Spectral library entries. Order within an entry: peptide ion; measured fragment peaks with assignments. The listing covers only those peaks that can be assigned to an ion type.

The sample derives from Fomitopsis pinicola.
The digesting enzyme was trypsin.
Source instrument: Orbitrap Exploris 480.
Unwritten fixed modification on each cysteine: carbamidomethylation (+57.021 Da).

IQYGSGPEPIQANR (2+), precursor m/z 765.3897
136.076;0.14 "Imm-Y",
225.124;0.15 "b2-NH3+",
242.150;0.74 "b2+",
360.200;0.12 "y3+",
488.262;0.18 "y4+",
698.391;0.62 "y6+",
924.495;0.33 "y8+",
981.502;0.44 "y9+",
1068.548;0.30 "y10+",
1125.569;0.55 "y11+",
1288.625;1.00 "y12+"
Assignment confidence: confident, 99%

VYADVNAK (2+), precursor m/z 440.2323
129.102;0.21 "y1-H2O+",
130.086;0.08 "y1-NH3+",
136.075;1.00 "Imm-Y",
147.113;0.13 "y1+",
218.150;0.09 "y2+",
235.143;0.47 "a2+",
263.141;0.06 "b2+",
315.167;0.09 "y3-NH3+",
332.191;0.17 "y3+",
350.134;0.07 "YAD internal",
431.261;0.17 "y4+",
546.290;0.15 "y5+",
617.324;0.40 "y6+",
763.347;0.12 "y7-NH3+",
780.385;0.27 "y7+"
Assignment confidence: confident, 99%